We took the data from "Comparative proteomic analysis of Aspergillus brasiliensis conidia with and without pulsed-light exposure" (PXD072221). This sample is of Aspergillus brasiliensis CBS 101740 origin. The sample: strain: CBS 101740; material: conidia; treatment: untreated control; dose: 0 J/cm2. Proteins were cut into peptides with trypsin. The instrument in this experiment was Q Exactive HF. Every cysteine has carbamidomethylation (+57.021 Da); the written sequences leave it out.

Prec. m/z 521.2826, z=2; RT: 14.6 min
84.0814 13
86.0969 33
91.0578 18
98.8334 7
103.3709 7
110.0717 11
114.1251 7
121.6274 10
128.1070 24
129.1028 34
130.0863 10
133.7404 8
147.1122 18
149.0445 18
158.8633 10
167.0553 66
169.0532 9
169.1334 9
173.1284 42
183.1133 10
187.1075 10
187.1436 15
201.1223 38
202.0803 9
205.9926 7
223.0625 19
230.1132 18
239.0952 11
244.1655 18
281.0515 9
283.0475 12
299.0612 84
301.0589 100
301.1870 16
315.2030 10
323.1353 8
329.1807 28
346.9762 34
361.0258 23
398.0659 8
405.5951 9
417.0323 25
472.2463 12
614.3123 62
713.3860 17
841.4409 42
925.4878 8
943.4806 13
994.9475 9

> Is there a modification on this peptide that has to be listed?
No, there is none to report.

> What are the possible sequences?
VTGAVPSDAPK [confident, 99%]

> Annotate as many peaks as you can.
84.0814 = imm(K-NH3); 129.1028 = y1-H2O+; 130.0863 = y1-NH3+; 147.1122 = y1+; 173.1284 = a2+; 183.1133 = b2-H2O+; 201.1223 = b2+; 230.1132 = int(TGA); 244.1655 = y2+; 301.1870 = a4+; 315.2030 = y3+; 329.1807 = b4+; 614.3123 = y6+; 713.3860 = y7+; 841.4409 = y9+

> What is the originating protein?
Uncharacterized protein (ASPBRDRAFT_516784, A0A1L9UPW9), residues 189 to 199.